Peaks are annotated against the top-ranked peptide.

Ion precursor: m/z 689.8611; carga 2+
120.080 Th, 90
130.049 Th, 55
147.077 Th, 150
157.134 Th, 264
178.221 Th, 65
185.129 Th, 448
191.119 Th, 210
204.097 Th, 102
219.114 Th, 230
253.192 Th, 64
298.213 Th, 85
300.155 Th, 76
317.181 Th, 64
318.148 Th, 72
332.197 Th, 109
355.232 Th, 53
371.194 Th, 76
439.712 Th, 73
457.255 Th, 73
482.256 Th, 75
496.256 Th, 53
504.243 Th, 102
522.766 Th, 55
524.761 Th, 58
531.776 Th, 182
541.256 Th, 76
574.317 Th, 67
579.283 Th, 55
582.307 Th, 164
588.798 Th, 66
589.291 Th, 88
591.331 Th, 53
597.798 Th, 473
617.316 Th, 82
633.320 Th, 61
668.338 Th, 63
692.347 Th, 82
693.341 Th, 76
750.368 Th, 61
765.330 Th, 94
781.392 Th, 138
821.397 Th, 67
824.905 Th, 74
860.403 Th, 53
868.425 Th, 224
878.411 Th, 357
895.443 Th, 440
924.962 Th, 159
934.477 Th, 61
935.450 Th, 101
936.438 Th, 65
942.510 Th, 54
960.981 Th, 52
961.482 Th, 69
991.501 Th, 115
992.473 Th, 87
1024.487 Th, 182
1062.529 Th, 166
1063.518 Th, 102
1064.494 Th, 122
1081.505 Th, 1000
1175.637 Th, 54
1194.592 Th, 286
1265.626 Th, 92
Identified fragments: 147.077 is y2 | 204.097 is y3 | 317.181 is y4 | 582.307 is y6 | 895.443 is y9 | 1024.487 is y10 | 1081.505 is y11 | 541.256 is y11 2+ | 1194.592 is y12 | 597.798 is y12 2+ | 1265.626 is y13 | 633.320 is y13 2+ | 185.129 is b2 | 298.213 is b3 | 355.232 is b4 | 934.477 is b9 | 1062.529 is b10 | 531.776 is b10 2+ | 1175.637 is b11 | 693.341 is y7-NH3 | 821.397 is y8-NH3 | 878.411 is y9-NH3 | 439.712 is y9-NH3 2+ | 1064.494 is y11-NH3 | 588.798 is y12-H2O 2+ | 589.291 is y12-NH3 2+ | 522.766 is b10-H2O 2+ | 157.134 is a2 | 300.155 is internal IGE | 371.194 is internal AIGE
Putative peptide: LAIGEGQQHQLGGA 0.99
Modified residues: none | Monoisotopic mass: 1377.7001 Da | Mass error: +5.5 ppm | Bond coverage: 10 of 13 | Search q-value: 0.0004 | Observed mass: 1377.708 Da | Peptide ends: one end was not made by the enzyme

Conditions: Proteolysis was carried out with trypsin. Measured on Orbitrap Fusion Lumos (HCD).